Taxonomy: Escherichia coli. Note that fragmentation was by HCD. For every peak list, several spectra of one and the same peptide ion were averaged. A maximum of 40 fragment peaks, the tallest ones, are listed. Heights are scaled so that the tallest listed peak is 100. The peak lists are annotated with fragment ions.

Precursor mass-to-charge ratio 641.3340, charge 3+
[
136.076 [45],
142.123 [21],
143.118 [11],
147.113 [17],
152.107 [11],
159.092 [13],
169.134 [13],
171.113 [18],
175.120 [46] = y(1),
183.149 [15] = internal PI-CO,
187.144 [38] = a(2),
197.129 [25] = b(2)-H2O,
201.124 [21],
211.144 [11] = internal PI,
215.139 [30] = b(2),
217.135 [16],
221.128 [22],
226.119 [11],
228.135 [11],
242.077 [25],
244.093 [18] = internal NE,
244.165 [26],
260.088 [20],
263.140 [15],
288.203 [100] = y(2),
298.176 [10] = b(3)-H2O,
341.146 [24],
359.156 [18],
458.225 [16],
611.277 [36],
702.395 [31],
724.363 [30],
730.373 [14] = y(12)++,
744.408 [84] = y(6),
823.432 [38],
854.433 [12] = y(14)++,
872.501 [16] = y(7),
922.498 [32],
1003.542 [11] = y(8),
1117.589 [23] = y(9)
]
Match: LTTFNEVNMKPIMDLR
Probability: 99%
Lower-ranked matches: none
Mods: none; Monoisotopic mass: 1920.9801 Da; Taxon: Escherichia coli; Order not fixed by the main ion series: L1-T2, T3-F4, N5-V7, P11-D14